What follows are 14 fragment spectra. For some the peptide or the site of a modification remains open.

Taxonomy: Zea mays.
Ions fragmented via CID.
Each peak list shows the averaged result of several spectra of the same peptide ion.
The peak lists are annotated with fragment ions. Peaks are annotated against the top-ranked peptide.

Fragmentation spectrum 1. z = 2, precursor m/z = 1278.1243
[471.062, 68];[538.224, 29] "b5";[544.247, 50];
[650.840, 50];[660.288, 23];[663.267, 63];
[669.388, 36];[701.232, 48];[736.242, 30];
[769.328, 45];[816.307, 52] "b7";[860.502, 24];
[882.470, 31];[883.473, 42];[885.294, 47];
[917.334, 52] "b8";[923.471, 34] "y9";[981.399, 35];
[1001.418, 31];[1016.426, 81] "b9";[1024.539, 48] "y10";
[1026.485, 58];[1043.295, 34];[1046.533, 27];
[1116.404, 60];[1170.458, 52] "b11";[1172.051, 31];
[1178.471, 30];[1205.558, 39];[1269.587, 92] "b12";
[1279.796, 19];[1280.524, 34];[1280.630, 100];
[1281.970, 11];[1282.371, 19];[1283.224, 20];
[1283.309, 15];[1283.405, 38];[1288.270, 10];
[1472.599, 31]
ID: EGHVDYDTVPGVVYTHPEVASVGK [probable, 85%] or other [outside chance, 15%]

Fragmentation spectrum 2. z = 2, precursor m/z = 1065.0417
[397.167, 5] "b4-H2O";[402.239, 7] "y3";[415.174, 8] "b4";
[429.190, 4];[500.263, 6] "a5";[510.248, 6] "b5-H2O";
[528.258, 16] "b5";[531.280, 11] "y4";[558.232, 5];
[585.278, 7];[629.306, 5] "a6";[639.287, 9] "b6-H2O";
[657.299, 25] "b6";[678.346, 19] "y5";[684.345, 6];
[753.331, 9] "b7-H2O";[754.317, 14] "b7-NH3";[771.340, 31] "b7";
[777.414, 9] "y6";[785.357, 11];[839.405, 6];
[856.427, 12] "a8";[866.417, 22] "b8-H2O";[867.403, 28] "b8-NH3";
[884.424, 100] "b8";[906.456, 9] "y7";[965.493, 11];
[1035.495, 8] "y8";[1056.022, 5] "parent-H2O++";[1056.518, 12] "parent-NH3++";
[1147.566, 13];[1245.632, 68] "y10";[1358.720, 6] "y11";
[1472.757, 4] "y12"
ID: EAVDLENIPLEEVFENLR [secure, 99%]

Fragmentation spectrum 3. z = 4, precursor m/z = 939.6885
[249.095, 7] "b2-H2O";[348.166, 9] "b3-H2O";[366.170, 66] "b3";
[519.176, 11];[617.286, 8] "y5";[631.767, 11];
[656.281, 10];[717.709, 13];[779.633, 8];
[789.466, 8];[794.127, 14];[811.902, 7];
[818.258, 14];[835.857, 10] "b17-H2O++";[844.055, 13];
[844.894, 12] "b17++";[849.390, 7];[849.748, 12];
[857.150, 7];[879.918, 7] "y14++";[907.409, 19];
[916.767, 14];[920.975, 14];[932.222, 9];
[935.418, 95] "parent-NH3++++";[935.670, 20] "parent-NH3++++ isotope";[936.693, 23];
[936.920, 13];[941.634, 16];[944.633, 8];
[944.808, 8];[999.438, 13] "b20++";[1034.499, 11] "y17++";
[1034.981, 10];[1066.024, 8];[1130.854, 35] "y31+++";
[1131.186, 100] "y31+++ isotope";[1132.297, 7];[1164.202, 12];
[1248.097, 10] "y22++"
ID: EHVPEEDSSPGPGTGLVHGDYRPDNLVFHPTEDR [uncertain, 60%] or other [uncertain, 40%]

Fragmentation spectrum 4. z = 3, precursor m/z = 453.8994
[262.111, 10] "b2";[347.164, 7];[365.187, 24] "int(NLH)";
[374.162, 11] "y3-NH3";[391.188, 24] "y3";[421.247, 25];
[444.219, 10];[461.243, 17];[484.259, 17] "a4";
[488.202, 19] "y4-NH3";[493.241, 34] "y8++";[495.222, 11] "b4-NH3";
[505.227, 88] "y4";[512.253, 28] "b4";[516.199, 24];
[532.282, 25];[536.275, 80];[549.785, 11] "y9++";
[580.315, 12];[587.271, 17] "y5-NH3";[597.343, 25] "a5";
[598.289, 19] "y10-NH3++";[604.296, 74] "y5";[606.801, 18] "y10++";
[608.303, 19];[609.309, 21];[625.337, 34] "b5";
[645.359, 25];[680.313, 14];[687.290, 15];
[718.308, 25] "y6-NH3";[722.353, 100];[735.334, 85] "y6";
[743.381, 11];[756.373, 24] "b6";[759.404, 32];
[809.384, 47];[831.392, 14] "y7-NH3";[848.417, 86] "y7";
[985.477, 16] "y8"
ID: FNLHLMVNTDR [secure, 99%]

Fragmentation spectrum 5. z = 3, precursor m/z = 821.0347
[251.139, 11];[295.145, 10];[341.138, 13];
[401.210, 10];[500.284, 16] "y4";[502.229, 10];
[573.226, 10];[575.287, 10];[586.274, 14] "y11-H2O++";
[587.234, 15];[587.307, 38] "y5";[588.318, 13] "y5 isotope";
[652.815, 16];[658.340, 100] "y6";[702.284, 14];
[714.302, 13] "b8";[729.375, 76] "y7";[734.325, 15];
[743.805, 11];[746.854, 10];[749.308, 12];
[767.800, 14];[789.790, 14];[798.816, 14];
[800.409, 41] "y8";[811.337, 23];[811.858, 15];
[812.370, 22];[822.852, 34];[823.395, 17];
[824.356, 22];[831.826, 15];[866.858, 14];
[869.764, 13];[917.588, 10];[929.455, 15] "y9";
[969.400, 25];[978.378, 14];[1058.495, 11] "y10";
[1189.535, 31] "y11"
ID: EAPNSSGASSGNNVMEEAAASPVER [probable, 90%]

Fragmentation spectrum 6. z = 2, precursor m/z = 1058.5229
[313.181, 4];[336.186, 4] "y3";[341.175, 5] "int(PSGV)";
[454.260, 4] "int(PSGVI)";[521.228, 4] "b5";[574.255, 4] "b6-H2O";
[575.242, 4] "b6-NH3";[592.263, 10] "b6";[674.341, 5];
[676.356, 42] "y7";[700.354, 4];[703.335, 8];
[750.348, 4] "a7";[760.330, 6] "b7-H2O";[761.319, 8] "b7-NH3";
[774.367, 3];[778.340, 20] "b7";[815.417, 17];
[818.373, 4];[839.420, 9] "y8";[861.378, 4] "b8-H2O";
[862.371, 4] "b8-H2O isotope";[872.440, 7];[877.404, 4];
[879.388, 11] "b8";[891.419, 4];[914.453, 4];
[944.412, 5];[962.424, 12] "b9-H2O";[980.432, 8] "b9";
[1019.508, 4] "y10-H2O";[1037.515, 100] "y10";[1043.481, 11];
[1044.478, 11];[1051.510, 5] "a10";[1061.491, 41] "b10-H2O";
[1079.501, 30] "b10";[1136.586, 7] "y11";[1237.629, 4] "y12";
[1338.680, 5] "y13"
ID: GSVNYAWTTVPTYPSGVIGF [probable, 90%]

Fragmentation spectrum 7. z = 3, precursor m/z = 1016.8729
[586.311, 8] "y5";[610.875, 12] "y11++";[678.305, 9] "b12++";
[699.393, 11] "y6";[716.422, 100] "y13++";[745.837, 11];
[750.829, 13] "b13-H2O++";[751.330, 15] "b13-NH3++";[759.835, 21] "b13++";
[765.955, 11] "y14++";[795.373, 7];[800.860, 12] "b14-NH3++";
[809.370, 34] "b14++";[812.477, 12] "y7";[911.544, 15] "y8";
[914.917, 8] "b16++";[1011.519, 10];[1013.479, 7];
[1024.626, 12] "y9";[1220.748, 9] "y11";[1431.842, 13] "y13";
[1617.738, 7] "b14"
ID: ENDLDVHALFNSYVPNPVLVIIDVQPK [probable, 90%]

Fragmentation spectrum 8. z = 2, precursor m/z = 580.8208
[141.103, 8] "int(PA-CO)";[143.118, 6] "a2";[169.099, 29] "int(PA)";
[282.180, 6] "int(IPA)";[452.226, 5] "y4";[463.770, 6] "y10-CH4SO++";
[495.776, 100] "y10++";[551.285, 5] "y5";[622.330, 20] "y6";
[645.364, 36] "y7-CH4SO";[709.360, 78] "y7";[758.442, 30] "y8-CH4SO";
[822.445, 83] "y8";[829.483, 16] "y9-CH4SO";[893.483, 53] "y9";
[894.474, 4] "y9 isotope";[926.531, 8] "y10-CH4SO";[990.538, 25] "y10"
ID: GIPAISAVM[Oxidation]GTK [secure, 99%]

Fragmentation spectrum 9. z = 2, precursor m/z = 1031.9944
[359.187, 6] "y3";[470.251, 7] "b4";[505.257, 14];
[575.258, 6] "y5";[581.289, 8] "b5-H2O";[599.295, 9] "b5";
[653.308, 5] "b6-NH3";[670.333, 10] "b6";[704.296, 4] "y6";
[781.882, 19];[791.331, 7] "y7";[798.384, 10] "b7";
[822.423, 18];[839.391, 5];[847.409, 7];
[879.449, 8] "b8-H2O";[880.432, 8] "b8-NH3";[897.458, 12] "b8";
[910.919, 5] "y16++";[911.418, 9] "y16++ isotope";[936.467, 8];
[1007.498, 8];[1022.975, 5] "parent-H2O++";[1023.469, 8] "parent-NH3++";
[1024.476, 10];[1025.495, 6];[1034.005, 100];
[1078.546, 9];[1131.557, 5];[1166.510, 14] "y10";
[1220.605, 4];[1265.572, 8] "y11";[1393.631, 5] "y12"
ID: ELLNEAQVFDLSEESPDK [secure, 99%]

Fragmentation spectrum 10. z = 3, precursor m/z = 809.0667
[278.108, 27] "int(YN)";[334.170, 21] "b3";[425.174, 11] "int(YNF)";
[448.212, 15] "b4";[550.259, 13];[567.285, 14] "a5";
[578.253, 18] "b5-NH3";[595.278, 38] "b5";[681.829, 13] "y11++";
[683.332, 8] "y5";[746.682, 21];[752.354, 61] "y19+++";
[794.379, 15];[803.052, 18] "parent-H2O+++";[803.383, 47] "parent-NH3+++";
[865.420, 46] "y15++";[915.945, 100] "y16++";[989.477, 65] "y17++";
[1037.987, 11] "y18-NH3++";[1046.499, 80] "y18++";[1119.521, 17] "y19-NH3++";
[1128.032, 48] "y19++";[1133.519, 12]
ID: GIYNFTNPGVVSHNEILEMYK [probable, 90%]

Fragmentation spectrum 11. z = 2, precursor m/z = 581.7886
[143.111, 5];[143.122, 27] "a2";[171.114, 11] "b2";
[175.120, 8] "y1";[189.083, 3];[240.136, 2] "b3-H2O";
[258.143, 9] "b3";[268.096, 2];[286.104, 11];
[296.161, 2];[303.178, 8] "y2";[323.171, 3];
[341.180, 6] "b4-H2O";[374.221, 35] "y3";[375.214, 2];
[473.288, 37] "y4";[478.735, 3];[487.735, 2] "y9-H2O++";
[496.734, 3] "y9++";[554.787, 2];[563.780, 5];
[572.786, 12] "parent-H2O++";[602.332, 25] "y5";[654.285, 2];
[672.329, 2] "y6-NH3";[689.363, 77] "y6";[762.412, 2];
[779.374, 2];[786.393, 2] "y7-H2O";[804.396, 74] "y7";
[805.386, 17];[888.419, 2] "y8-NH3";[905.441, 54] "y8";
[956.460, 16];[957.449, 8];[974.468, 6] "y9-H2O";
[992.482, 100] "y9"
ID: GLSTDSEVAQR [secure, 99%]

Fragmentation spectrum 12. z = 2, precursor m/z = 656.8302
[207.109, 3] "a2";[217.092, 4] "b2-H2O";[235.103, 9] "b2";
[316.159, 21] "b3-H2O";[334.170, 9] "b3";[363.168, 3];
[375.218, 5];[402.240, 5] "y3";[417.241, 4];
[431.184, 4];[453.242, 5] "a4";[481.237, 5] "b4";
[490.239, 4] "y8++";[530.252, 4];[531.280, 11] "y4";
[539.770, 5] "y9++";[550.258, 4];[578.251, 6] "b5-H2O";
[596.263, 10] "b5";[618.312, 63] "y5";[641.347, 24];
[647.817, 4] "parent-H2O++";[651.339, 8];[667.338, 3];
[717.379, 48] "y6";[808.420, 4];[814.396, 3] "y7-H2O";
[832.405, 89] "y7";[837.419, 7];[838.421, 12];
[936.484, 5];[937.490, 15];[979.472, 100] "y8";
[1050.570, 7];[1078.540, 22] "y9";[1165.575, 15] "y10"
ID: FSVFDVSENLR [secure, 99%]

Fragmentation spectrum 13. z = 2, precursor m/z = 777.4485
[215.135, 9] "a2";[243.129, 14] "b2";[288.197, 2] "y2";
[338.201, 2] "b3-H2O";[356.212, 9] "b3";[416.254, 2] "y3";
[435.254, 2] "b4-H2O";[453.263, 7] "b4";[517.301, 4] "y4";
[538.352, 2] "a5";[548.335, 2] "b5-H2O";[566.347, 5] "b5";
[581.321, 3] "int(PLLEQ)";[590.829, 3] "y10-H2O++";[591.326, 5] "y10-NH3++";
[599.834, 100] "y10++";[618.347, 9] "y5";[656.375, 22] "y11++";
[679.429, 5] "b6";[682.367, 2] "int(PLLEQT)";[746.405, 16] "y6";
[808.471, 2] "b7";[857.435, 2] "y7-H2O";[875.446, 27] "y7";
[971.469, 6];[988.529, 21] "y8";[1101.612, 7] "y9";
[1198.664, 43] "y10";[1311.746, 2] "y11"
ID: EIIPLLEQTTQLR [secure, 99%]

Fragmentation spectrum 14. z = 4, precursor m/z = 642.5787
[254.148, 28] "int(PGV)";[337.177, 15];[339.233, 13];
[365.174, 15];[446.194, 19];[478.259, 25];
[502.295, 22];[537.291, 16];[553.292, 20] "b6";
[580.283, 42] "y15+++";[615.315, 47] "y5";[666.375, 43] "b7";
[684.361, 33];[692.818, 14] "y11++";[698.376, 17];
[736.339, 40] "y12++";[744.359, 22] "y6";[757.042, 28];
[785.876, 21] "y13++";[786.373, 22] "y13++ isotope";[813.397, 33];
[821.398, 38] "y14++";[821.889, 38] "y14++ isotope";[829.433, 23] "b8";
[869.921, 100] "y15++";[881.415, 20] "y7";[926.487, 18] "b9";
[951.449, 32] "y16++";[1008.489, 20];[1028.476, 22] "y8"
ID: GIEPGVLYPAVSVEQFHEPHAYK [secure, 99%]